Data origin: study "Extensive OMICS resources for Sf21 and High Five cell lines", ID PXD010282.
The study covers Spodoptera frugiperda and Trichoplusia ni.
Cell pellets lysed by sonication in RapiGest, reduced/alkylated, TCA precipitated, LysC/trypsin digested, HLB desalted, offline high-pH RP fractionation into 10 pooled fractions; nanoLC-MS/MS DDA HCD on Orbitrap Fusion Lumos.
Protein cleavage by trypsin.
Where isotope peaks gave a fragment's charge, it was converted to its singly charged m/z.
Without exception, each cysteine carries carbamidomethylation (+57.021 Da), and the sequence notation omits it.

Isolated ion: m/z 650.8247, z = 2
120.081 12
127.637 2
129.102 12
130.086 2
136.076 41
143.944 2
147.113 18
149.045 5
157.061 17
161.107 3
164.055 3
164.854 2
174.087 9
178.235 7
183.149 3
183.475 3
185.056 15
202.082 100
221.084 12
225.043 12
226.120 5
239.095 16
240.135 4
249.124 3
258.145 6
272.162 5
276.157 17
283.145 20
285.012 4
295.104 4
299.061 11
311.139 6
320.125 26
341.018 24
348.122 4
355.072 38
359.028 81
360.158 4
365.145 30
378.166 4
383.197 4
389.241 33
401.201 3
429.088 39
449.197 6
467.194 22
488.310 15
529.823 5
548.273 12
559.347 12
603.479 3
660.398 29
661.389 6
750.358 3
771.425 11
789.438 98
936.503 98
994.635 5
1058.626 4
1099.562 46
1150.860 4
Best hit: SNYFETAVIEK
Estimated probability: 99%
Modifications: none
Precursor error: +0.1 ppm
Intensity explained: 62%
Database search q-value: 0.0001
Fragment assignments:
120.08 Imm-F
129.10 y1-H2O
130.09 y1-NH3
136.08 Imm-Y
147.11 y1
174.09 a2
185.06 b2-NH3
202.08 b2
258.15 y2-H2O
272.16 int(TAV)
276.16 y2
283.15 int(YF-CO)
311.14 int(YF)
348.12 b3-NH3
360.16 int(FET-H2O)
365.15 b3
378.17 int(FET)
389.24 y3
401.20 int(ETAV)
488.31 y4
559.35 y5
660.40 y6
771.43 y7-H2O
789.44 y7
936.50 y8
1099.56 y9